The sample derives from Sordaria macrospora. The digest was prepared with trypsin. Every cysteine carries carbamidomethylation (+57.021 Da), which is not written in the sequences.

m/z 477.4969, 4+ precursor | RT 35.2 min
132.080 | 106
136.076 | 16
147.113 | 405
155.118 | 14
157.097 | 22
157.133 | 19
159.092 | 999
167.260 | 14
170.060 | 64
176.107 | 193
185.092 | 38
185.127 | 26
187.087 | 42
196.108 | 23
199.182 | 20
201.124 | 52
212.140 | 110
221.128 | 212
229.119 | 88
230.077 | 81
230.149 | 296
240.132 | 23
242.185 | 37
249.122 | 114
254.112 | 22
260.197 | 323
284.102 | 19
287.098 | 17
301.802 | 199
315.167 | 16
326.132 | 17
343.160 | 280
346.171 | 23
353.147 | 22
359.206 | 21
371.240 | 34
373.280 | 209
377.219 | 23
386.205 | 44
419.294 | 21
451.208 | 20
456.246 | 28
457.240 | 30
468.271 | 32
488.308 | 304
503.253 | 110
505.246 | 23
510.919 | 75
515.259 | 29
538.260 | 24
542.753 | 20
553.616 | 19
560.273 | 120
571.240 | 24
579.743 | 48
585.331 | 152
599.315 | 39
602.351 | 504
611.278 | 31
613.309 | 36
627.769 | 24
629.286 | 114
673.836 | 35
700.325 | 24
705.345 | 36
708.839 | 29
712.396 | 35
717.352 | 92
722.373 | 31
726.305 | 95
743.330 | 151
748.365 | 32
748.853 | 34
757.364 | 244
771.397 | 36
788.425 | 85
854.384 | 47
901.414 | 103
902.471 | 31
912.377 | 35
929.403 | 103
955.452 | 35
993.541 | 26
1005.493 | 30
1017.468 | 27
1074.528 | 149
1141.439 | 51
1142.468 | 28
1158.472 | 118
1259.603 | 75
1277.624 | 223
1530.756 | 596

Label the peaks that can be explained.
147.113 y1
157.097 int PS-28
159.092 imm. W
185.092 int PS
201.124 int DL-28
212.140 int TK-18
221.128 a2
229.119 int DL
230.077 int DN
230.149 int TK
242.185 y2-18
249.122 b2
260.197 y2
287.098 int GDN
343.160 int NDL
359.206 b3-18
373.280 y3
377.219 b3
386.205 y6-17^2+
456.246 int NDLL
457.240 b4-17
488.308 y4
503.253 b10^2+
510.919 y14^3+
553.616 y15^3+
560.273 b11^2+
585.331 y5-17
602.351 y5
673.836 y12^2+
705.345 b7
708.839 y13-17^2+
717.352 y13^2+
757.364 y14-17^2+
771.397 y6-17
788.425 y6
902.471 y7
1005.493 b10
1074.528 y9
1530.756 y14

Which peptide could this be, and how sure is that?
FTKPSSGKGDNWNDLLK
Confidence: high

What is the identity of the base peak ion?
m/z 159.092 is imm. W: the immonium ion of tryptophan.

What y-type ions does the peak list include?
y1, y2, y3, y4, y5, y6, y7, y9, y12, y13, y14 and y15.